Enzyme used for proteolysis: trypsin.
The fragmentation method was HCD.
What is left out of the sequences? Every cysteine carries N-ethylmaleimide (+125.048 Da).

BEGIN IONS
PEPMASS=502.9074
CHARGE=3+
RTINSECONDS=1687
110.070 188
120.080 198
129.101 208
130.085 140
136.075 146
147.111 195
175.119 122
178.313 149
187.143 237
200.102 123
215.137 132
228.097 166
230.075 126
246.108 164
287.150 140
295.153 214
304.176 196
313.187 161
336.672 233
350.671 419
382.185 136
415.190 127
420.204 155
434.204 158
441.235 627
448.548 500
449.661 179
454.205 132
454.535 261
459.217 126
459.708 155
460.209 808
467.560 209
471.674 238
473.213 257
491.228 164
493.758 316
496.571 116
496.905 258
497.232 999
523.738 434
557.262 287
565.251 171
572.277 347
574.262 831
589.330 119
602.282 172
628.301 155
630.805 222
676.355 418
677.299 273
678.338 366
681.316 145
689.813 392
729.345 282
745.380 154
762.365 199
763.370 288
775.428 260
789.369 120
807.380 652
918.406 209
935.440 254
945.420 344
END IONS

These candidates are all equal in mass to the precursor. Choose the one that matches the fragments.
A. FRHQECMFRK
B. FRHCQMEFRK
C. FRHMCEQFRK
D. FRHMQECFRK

Candidate D, FRHMQECFRK.

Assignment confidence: very high
Annotated peaks: 110.070 H immonium; 120.080 F immonium; 129.101 y1-H2O; 130.085 y1-NH3; 147.111 y1; 287.150 b2-NH3; 304.176 b2; 350.671 b5++; 415.190 b6++; 441.235 b3; 459.217 y6-H2O++; 459.708 y6-NH3++; 496.905 precursor-H2O+++; 497.232 precursor-NH3+++; 572.277 b4; 678.338 y4; 789.369 y5-H2O; 807.380 y5; 918.406 y6-NH3; 935.440 y6